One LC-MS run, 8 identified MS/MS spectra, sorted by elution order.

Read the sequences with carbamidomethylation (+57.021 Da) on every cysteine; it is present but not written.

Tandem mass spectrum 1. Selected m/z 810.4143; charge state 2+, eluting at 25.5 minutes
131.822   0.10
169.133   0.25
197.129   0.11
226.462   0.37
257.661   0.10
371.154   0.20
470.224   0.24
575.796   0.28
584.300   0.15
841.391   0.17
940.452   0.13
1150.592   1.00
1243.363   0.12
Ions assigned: 169.133 -> int(PV-28) | 197.129 -> int(PV) | 371.154 -> b(4) | 470.224 -> b(5) | 575.796 -> y(11)^2 | 584.300 -> y(5) | 841.391 -> y(8) | 940.452 -> y(9) | 1150.592 -> y(11)
Top hit: TGDPVPIVAADGSQHR
Certainty: good

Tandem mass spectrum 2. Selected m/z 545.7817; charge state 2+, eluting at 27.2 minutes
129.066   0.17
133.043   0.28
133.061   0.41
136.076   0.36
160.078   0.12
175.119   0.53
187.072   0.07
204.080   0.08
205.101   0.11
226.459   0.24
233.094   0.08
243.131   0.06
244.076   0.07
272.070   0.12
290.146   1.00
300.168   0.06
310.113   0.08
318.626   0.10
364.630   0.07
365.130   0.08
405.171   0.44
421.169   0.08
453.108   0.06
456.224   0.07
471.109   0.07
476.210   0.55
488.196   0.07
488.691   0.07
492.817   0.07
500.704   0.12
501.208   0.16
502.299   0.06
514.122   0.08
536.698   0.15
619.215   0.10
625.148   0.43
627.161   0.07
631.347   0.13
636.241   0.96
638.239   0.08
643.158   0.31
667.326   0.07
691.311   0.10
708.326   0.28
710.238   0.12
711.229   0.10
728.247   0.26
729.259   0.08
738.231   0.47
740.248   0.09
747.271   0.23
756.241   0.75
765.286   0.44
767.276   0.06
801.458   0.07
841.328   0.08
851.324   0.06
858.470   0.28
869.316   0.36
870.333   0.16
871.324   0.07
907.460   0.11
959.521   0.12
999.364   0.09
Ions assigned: 175.119 -> y(1) | 205.101 -> a(2) | 233.094 -> b(2) | 502.299 -> y(4) | 631.347 -> y(5) | 801.458 -> y(7) | 858.470 -> y(8) | 959.521 -> y(9)
Top hit: MTGGIEEVVR
Certainty: good

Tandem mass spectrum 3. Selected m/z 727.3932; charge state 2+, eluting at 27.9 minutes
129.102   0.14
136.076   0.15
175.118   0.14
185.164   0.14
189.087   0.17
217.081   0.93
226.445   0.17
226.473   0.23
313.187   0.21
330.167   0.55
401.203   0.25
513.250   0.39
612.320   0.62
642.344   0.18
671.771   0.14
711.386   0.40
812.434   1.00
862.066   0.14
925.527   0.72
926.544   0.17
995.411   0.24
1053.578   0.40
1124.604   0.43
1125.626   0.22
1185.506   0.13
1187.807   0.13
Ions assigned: 175.118 -> y(1) | 189.087 -> a(2) | 217.081 -> b(2) | 313.187 -> int(IAQ) | 330.167 -> b(3) | 401.203 -> b(4) | 513.250 -> y(5) | 612.320 -> y(6) | 642.344 -> b(6) | 711.386 -> y(7) | 812.434 -> y(8) | 925.527 -> y(9) | 1053.578 -> y(10) | 1124.604 -> y(11)
Top hit: SEIAQLTVVGSHGR
Certainty: firm

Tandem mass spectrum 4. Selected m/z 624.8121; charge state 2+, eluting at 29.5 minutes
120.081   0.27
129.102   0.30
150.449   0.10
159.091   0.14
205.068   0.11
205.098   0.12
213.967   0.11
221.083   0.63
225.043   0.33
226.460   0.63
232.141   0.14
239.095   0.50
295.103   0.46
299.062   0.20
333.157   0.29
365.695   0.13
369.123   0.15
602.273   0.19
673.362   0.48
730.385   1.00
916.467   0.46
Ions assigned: 120.081 -> immonium F | 159.091 -> immonium W | 205.098 -> b(2) | 232.141 -> y(2) | 333.157 -> b(3) | 365.695 -> y(8)^2 | 673.362 -> y(7) | 730.385 -> y(8) | 916.467 -> y(9)
Top hit: FGQWGPTGSVGR
Certainty: good

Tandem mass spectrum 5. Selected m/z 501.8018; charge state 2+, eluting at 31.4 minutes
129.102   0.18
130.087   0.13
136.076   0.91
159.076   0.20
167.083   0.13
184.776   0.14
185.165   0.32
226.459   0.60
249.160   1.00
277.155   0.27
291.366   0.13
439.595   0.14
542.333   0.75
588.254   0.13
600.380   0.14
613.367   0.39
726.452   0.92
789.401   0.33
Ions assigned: 129.102 -> y(1)-18 | 130.087 -> y(1)-17 | 136.076 -> immonium Y | 249.160 -> a(2) | 277.155 -> b(2) | 542.333 -> y(5) | 613.367 -> y(6) | 726.452 -> y(7)
Top hit: YIIAPQGLK
Certainty: good

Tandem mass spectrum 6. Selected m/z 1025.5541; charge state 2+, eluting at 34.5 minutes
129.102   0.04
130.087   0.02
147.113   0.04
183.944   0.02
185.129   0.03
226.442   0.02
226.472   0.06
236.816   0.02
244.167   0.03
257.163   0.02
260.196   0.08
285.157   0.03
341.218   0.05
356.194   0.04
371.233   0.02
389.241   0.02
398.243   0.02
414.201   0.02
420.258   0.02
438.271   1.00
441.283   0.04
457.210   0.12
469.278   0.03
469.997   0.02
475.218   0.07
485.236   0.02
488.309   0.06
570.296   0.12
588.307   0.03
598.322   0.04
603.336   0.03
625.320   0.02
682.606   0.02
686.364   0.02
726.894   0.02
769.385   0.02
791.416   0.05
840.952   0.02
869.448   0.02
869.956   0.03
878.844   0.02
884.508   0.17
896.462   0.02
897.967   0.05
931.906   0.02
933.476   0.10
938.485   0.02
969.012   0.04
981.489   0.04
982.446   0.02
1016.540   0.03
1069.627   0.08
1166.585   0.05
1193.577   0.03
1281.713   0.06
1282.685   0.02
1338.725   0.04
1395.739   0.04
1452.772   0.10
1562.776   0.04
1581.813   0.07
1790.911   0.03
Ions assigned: 129.102 -> y(1)-18 | 130.087 -> y(1)-17 | 147.113 -> y(1) | 185.129 -> b(2) | 260.196 -> y(2) | 285.157 -> int(AGGV) | 371.233 -> y(3)-18 | 389.241 -> y(3) | 441.283 -> a(6) | 469.278 -> b(6) | 488.309 -> y(4) | 598.322 -> b(7) | 603.336 -> y(5) | 625.320 -> int(PALDVE) | 726.894 -> y(15)^2 | 769.385 -> b(10) | 791.416 -> y(16)^2 | 840.952 -> y(17)^2 | 869.448 -> y(18)^2 | 869.956 -> y(18)^2 13C | 884.508 -> y(8) | 897.967 -> y(19)^2 | 933.476 -> y(20)^2 | 969.012 -> y(21)^2 | 1016.540 -> parent-18^2 | 1069.627 -> y(10) | 1166.585 -> b(14) | 1281.713 -> y(12) | 1338.725 -> y(13) | 1395.739 -> y(14) | 1452.772 -> y(15) | 1562.776 -> b(18) | 1581.813 -> y(16) | 1790.911 -> b(20)
Top hit: IAAGGVEGGGPDGKPALDVELK
Certainty: good

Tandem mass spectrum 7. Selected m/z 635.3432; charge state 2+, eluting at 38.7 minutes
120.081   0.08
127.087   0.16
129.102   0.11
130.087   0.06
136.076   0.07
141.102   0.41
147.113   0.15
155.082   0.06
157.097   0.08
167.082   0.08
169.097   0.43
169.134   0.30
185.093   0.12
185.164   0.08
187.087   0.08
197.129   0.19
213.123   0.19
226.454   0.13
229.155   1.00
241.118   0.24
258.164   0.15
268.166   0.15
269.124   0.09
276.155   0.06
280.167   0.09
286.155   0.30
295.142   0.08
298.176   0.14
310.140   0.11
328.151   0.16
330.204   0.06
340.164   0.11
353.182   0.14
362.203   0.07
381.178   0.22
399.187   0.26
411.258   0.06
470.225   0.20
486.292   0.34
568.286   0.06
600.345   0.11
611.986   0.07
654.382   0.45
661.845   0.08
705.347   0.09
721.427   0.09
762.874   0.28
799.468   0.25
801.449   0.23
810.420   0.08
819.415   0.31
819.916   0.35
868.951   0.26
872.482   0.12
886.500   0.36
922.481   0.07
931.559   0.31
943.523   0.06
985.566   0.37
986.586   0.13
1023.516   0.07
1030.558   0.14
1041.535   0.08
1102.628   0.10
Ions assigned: 136.076 -> immonium Y | 229.155 -> y(2) | 330.204 -> y(3) | 411.258 -> y(4)-18 | 568.286 -> b(5) | 922.481 -> b(9)-18 | 1023.516 -> b(10)-18 | 1041.535 -> b(10)
Top hit: GYPHLTATVTPL
Certainty: good

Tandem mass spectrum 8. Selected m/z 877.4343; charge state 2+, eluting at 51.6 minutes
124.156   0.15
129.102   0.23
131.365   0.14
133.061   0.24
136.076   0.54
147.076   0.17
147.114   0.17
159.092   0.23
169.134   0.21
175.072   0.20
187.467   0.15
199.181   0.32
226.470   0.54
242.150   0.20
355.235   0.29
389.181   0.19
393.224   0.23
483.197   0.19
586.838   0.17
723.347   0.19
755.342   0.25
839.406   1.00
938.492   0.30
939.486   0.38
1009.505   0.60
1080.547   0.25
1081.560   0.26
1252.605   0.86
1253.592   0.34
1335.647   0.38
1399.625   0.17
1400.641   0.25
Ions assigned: 199.181 -> a(2) | 242.150 -> int(LQ) | 355.235 -> b(3) | 393.224 -> y(3) | 755.342 -> y(14)-18^2 | 839.406 -> y(7) | 938.492 -> y(8) | 1009.505 -> y(9) | 1080.547 -> y(10) | 1252.605 -> y(12) | 1399.625 -> y(13) | 1400.641 -> y(13) 13C
Top hit: LLQM[Oxidation]GDAAVSLMDAFR
Certainty: good

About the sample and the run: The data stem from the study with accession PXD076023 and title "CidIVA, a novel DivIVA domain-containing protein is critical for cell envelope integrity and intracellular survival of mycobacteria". The study examines the function of DivIVA-domain proteins of Mycobacterium smegmatis, here the interaction partners of Msm5083 in lipid biogenesis. Anti-FLAG immunoprecipitates from a strain expressing 3XFLAG-tagged Msm5083 and from a control strain carrying the empty 3XFLAG vector, both grown 12 h, were compared in four biological replicates each. FLAG immunoprecipitation from cell lysates; reduction with TCEP, alkylation with iodoacetamide, trypsin digestion 16 h at 37 °C, C18 cleanup; LC-MS/MS on Orbitrap, Proteome Discoverer results. Recorded for this sample: organism: Mycobacterium smegmatis; material: cell lysate immunoprecipitate; treatment: anti-FLAG pull-down; time: 12 h growth. Proteins were proteolysed with trypsin. Tandem mass spectra were obtained on orbitrap by means of HCD fragmentation.